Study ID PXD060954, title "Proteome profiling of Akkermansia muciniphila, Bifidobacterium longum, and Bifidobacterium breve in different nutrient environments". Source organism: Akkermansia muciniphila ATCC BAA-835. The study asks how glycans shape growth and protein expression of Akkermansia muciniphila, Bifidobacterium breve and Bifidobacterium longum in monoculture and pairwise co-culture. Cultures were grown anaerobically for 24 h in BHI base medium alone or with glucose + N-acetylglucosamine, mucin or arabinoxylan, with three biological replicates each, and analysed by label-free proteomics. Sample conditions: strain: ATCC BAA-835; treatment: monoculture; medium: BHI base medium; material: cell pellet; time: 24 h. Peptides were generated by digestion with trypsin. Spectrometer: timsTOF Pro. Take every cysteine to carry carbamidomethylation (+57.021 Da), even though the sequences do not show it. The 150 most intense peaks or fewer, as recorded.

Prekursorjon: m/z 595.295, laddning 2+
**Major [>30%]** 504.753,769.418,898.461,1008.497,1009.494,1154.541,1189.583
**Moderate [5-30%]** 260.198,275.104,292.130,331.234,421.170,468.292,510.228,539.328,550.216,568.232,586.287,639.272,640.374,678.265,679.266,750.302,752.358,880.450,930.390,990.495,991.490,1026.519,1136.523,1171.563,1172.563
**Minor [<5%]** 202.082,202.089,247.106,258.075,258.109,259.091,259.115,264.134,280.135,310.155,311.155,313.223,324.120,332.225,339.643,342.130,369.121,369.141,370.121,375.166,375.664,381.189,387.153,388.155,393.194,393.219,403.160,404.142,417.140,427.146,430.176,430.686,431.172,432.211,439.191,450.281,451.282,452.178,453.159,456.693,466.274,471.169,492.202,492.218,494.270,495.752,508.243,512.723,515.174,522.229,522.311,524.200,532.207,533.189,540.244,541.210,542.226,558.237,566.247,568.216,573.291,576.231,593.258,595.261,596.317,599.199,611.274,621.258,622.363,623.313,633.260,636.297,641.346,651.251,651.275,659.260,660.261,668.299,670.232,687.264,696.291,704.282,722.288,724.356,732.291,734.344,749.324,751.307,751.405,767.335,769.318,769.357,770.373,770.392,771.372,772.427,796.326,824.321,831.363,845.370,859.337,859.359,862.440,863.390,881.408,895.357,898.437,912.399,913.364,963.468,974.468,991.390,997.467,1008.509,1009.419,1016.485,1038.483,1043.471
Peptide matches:
#1 YQEETAHALK: almost certain, 99%
Modifications: none
Calculated mass: 1188.5775 Da
Bond coverage: 9 of 9
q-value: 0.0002
From protein: Ferritin (Amuc_1703, B2UM77)
Taxon: Akkermansia muciniphila
Peptide ends: one end was not made by the enzyme
Labelled peaks:
258.109	internal-QE
259.091	internal-EE
260.198	y2
264.134	a2
275.104	b2-NH3
292.130	b2
313.223	y3-H2O
331.234	y3
381.189	internal-TAHA
403.160	b3-H2O
404.142	b3-NH3
421.170	b3
430.176	b7++
439.191	internal-ETAH
450.281	y4-H2O
451.282	y4-H2O M+1
456.693	b8-H2O++
468.292	y4
504.753	y9-H2O++
522.311	y5-NH3
532.207	b4-H2O
533.189	b4-NH3
539.328	y5
550.216	b4
586.287	parent-H2O++
622.363	y6-H2O
633.260	b5-H2O
640.374	y6
651.251	b5
704.282	b6-H2O
722.288	b6
751.405	y7-H2O
769.418	y7
831.363	a7
859.359	b7
880.450	y8-H2O
898.461	y8
912.399	b8-H2O
913.364	b8-NH3
930.390	b8
1008.509	y9-H2O
1009.494	y9-NH3
1026.519	y9
1043.471	b9
1189.583	parent